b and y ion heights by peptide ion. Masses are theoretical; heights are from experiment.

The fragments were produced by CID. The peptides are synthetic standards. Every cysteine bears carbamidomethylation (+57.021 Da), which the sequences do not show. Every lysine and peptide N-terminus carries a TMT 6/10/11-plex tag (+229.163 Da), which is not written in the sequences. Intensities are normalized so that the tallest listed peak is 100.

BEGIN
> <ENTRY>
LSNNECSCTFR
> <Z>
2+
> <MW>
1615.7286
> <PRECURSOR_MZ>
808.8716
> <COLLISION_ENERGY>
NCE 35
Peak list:
(322.19) 3 "y2"
(343.25) 15 "b1"
(423.24) 3 "y3"
(430.29) 8 "b2"
(480.19) 1 "y7++"
(537.21) 1 "y8++"
(544.33) 10 "b3"
(583.27) 6 "y4"
(594.23) 16 "y9++"
(637.75) 3 "y10++"
(658.37) 13 "b4"
(670.30) 9 "y5"
(787.41) 100 "b5"
(830.33) 26 "y6"
(947.45) 11 "b6"
(959.37) 8 "y7"
(1034.48) 12 "b7"
(1073.41) 10 "y8"
(1187.46) 11 "y9"
(1194.51) 8 "b8"
(1274.49) 48 "y10"
(1295.56) 12 "b9"
(1442.62) 23 "b10"
END

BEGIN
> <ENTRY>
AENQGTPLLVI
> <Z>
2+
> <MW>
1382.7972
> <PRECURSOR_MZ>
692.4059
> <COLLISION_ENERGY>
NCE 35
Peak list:
(231.17) 10 "y2"
(344.25) 17 "y3"
(430.25) 38 "b2"
(544.29) 3 "b3"
(554.39) 1 "y5"
(655.44) 4 "y6"
(672.35) 3 "b4"
(840.52) 5 "y8"
(927.47) 5 "b7"
(954.56) 21 "y9"
(1040.56) 100 "b8"
(1153.64) 22 "b9"
END

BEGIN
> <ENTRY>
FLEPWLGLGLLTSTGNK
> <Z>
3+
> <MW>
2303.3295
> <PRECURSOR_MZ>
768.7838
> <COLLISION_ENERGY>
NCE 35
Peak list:
(376.28) 15 "y1"
(377.24) 3 "b1"
(475.28) 2 "y7++"
(490.32) 27 "y2"
(531.82) 2 "y8++"
(547.34) 68 "y3"
(560.33) 1 "y9++"
(619.37) 8 "b3"
(645.38) 2 "y11++"
(648.39) 26 "y4"
(701.93) 1 "y12++"
(716.42) 2 "b4"
(735.42) 100 "y5"
(836.47) 22 "y6"
(902.50) 4 "b5"
(908.01) 1 "y15++"
(949.55) 5 "y7"
(1015.58) 7 "b6"
(1072.60) 4 "b7"
(1119.66) 1 "y9"
(1185.69) 5 "b8"
(1242.71) 4 "b9"
(1355.79) 5 "b10"
(1468.88) 2 "b11"
END

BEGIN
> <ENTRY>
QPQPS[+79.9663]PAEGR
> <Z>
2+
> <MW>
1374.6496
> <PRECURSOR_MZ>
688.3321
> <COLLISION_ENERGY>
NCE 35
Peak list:
(232.14) 17 "y2"
(358.23) 45 "b1"
(361.18) 8 "y3"
(432.22) 5 "y4"
(455.28) 6 "b2"
(461.19) 3 "y8++"
(509.72) 1 "y9++"
(529.27) 100 "y5"
(583.34) 45 "b3"
(680.39) 87 "b4"
(696.27) 9 "y6"
(793.32) 36 "y7"
(847.39) 4 "b5"
(921.38) 12 "y8"
(944.44) 4 "b6"
(1015.48) 9 "b7"
(1018.44) 28 "y9"
(1144.52) 17 "b8"
(1201.55) 12 "b9"
END

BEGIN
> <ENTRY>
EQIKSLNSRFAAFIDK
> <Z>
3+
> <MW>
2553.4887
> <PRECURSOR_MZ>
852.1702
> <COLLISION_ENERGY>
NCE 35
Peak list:
(359.21) 11 "b1"
(376.28) 67 "y1"
(447.27) 1 "y6++"
(479.31) 10 "b4++"
(487.27) 10 "b2"
(491.30) 22 "y2"
(520.80) 4 "y7++"
(579.37) 1 "b6++"
(598.85) 1 "y8++"
(600.36) 9 "b3"
(604.39) 27 "y3"
(636.39) 3 "b7++"
(642.37) 10 "y9++"
(679.91) 2 "b8++"
(699.39) 6 "y10++"
(751.46) 29 "y4"
(755.93) 7 "y11++"
(757.96) 3 "b9++"
(799.45) 6 "y12++"
(822.49) 6 "y5"
(831.49) 10 "b10++"
(893.53) 27 "y6"
(902.53) 40 "b12++"
(957.61) 14 "b4"
(976.06) 12 "b13++"
(978.08) 11 "y13++"
(1032.60) 29 "b14++"
(1034.62) 15 "y14++"
(1040.60) 5 "y7"
(1044.65) 2 "b5"
(1090.12) 100 "b15++"
(1098.65) 17 "y15++"
(1157.73) 2 "b6"
(1271.77) 2 "b7"
(1597.89) 3 "y12"
END

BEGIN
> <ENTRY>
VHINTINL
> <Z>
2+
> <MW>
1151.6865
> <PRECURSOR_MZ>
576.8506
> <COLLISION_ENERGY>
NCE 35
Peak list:
(246.14) 18 "y2"
(329.24) 5 "b1"
(347.22) 8 "b4++"
(359.23) 3 "y3"
(397.74) 44 "b5++"
(412.73) 2 "y7++"
(454.28) 29 "b6++"
(460.28) 3 "y4"
(466.30) 15 "b2"
(511.30) 100 "b7++"
(579.38) 2 "b3"
(687.40) 3 "y6"
(693.42) 13 "b4"
(794.47) 11 "b5"
(824.46) 2 "y7"
(907.56) 53 "b6"
END

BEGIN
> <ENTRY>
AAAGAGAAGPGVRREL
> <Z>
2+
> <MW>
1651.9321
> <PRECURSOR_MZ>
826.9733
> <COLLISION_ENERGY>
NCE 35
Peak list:
(301.21) 4 "b1"
(372.24) 5 "b2"
(417.25) 3 "y3"
(443.28) 5 "b3"
(500.30) 4 "b4"
(571.34) 4 "b5"
(618.85) 3 "b13++"
(628.36) 4 "b6"
(641.35) 2 "y14++"
(676.87) 8 "y15++"
(696.90) 27 "b14++"
(699.40) 7 "b7"
(729.44) 1 "y6"
(761.43) 43 "b15++"
(770.44) 100 "b8"
(883.51) 3 "y8"
(954.55) 2 "y9"
(1080.60) 2 "b12"
(1082.61) 2 "y11"
(1210.67) 2 "y13"
(1236.70) 3 "b13"
(1281.70) 1 "y14"
END